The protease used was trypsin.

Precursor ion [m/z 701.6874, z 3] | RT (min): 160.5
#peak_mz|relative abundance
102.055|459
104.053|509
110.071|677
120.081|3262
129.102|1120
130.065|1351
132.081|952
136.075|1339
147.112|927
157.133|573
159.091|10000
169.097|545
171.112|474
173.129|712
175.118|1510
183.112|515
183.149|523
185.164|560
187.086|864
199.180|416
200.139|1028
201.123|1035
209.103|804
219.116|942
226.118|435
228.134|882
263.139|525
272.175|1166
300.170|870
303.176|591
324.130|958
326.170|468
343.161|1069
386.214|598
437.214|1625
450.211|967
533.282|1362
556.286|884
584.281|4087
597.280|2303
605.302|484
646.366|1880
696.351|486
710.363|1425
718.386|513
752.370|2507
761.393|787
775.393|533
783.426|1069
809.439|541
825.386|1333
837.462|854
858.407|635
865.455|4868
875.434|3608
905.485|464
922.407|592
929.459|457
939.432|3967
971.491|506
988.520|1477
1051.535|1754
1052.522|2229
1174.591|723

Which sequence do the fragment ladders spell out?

Precursor (3+) at m/z 701.6874: neutral mass 2102.040 Da.

y series, read from the C-terminus, beginning at water plus a proton (19.018):
y1 175.118: +156.100 = R
y2 303.176: +128.058 = Q
y3 450.211: +147.035 = M(+15.99)
y4 597.280: +147.069 = F
y5 710.363: +113.083 = L/I
y6 825.386: +115.023 = D
y7 939.432: +114.046 = N
y8 1052.522: +113.090 = L/I
MH+ - last y ion: 1050.53 = a gap of unknown composition

Here is the b series, read from the N-terminus and starting from a proton (1.007):
b2 209.103: +208.096 = tentatively A + H, order unknown
b3 324.130: +115.027 = D
b4 437.214: +113.084 = L/I
b5 584.281: +147.067 = F
b7 752.370: +168.089 = tentatively A + P, order unknown
b8 865.455: +113.085 = L/I
b9 1051.535: +186.080 = W

Putting the steps together: <208.096>DLF<168.089>LWLNDLFM[Oxidation]QR. This is not a full sequence. Each L may be isoleucine.

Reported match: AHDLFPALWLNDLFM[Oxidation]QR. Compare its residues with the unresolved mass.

The gap of 208.096 is AH, calculated 208.096.
The gap of 168.089 is PA, calculated 168.090.
Calculated mass 2102.041 Da; observed 2102.040 Da.

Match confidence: 99%
Peak assignments: 104.053 -> imm(M) | 110.071 -> imm(H) | 120.081 -> imm(F) | 159.091 -> imm(W) | 169.097 -> PA internal | 175.118 -> y1 | 200.139 -> LN-CO internal | 209.103 -> b2 | 228.134 -> LN internal | 272.175 -> LW-CO internal | 300.170 -> LW internal | 303.176 -> y2 | 324.130 -> b3 | 343.161 -> LND internal | 386.214 -> y3-CH4SO | 437.214 -> b4 | 450.211 -> y3 | 533.282 -> y4-CH4SO | 556.286 -> a5 | 584.281 -> b5 | 597.280 -> y4 | 646.366 -> y5-CH4SO | 710.363 -> y5 | 752.370 -> b7 | 761.393 -> y6-CH4SO | 825.386 -> y6 | 837.462 -> a8 | 865.455 -> b8 | 875.434 -> y7-CH4SO | 922.407 -> y7-NH3 | 939.432 -> y7 | 988.520 -> y8-CH4SO | 1051.535 -> b9 | 1052.522 -> y8 | 1174.591 -> y9-CH4SO